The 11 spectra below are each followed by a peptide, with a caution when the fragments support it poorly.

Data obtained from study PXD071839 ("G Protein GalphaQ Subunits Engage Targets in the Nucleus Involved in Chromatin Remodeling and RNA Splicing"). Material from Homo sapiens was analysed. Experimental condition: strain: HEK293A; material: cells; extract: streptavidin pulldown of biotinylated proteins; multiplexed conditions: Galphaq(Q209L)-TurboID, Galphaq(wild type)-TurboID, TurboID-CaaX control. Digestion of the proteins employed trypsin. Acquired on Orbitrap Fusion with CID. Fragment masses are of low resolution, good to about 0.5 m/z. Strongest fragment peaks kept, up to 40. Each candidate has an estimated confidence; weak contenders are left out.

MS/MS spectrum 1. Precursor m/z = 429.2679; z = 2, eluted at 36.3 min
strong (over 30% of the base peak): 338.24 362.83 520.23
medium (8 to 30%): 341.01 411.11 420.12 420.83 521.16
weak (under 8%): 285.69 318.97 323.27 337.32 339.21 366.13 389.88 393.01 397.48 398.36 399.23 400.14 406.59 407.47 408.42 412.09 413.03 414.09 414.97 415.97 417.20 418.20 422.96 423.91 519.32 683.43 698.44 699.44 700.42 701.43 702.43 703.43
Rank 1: no peptide assigned
Observed mass: 856.521 Da

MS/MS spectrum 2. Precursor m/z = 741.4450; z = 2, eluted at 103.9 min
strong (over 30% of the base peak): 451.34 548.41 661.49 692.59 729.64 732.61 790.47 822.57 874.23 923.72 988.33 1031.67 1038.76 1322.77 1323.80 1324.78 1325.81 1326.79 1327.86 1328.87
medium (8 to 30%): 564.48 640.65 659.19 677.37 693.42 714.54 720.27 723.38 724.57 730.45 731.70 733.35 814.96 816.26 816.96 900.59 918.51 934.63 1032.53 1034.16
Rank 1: [TMTpro]-NELEQLK[TMTpro] (very low, 35%); alternatively [TMTpro]-NEIEQLK[TMTpro] (very low, 35%)
Leucine and isoleucine cannot be told apart here.
Observed mass: 1480.875 Da
Peak identities for the first candidate: y1 451.34, y2 564.48, y3 692.59, y5 934.63, b2 548.41, b3 661.49, b4 790.47, b5 918.51, b6 1031.67, b5-H2O 900.59, precursor-H2O²⁺ 732.61, precursor-NH3²⁺ 733.35, b6 M+1 1032.53

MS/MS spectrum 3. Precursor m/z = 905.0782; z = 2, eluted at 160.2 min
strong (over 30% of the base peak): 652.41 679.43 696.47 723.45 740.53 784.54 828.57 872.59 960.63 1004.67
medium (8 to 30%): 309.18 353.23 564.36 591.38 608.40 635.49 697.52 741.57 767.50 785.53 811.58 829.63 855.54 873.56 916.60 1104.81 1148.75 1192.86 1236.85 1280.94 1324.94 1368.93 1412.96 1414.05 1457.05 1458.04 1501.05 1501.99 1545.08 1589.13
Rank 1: no confident match
Observed mass: 1808.142 Da

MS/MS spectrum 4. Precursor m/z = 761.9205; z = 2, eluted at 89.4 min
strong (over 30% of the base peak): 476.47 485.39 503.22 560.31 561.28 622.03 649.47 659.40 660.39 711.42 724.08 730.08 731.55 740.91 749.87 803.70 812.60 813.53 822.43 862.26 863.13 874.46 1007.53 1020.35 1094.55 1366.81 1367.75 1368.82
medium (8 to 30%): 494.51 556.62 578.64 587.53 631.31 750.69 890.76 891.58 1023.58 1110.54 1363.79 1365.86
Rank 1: [TMTpro]-GYGEYPTK[TMTpro] (very low, 35%)
Observed mass: 1521.826 Da
Peak identities: y3 649.47, y4 812.60, b4 711.42, b5 874.46, y3-H2O 631.31

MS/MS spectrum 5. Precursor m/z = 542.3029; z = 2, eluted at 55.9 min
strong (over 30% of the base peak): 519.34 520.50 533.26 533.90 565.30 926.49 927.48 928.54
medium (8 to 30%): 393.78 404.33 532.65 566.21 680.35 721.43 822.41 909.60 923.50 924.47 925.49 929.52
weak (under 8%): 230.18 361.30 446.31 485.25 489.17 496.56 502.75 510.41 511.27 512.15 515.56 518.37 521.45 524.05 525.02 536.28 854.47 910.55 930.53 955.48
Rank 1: [TMTpro]-VDTTTSR (medium, 80%)
Observed mass: 1082.591 Da
Peak identities: y5 565.30, y6 680.35, b1 404.33, b2 519.34, b4 721.43, b5 822.41, b6 909.60, y4-H2O 446.31, precursor-H2O²⁺ 533.26, y5 M+1 566.21, b6 M+1 910.55

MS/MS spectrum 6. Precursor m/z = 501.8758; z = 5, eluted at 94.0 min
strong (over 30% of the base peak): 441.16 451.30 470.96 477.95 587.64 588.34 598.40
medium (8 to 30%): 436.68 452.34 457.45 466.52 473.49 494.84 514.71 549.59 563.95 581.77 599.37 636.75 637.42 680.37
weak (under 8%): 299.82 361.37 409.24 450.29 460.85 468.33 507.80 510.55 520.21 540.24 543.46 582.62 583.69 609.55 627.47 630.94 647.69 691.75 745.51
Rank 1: no reliable match
Observed mass: 2504.343 Da

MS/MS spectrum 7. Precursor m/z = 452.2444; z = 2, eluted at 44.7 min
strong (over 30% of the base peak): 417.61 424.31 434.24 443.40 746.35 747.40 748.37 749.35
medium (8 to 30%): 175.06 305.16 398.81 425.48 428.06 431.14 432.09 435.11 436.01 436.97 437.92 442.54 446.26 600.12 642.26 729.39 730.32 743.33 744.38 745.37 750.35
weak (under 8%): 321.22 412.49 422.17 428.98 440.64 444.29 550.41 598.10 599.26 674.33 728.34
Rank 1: none found
Observed mass: 902.474 Da

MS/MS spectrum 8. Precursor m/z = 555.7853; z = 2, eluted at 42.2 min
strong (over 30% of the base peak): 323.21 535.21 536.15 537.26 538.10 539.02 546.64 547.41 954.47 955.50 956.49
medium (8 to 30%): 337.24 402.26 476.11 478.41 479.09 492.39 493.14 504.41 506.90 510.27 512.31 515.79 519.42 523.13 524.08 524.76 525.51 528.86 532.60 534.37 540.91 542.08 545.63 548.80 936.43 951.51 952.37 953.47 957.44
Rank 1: not identified
Observed mass: 1109.556 Da

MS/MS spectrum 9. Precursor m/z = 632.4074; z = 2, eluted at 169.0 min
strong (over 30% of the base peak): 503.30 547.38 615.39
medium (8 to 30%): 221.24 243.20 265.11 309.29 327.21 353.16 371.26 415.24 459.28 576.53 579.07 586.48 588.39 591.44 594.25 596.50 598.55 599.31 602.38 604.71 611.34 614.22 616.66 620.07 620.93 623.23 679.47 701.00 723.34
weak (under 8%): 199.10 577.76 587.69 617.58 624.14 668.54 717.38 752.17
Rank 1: not identified
Observed mass: 1262.800 Da

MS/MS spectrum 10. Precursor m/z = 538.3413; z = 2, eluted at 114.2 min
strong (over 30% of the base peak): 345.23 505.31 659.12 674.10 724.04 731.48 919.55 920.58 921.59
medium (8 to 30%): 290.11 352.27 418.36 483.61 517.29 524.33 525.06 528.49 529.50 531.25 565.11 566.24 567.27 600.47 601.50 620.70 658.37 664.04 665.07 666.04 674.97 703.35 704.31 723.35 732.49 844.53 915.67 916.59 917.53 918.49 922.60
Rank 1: [TMTpro]-LIAELGR (very low, 20%); alternatively [TMTpro]-LLAEIGR (very low, 20%)
Leucine and isoleucine cannot be told apart here.
Observed mass: 1074.668 Da
Peak identities for the first candidate: y3 345.23, y6 658.37, b1 418.36, b2 531.25, b4 731.48, b5 844.53, b4 M+1 732.49

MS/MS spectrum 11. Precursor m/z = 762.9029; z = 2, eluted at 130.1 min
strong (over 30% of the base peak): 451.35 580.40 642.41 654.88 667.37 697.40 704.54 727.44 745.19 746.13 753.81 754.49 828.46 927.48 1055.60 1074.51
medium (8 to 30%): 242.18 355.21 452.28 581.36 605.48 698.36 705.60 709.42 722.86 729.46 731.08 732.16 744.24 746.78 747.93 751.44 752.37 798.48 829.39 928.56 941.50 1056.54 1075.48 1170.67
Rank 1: no peptide assigned
Observed mass: 1523.791 Da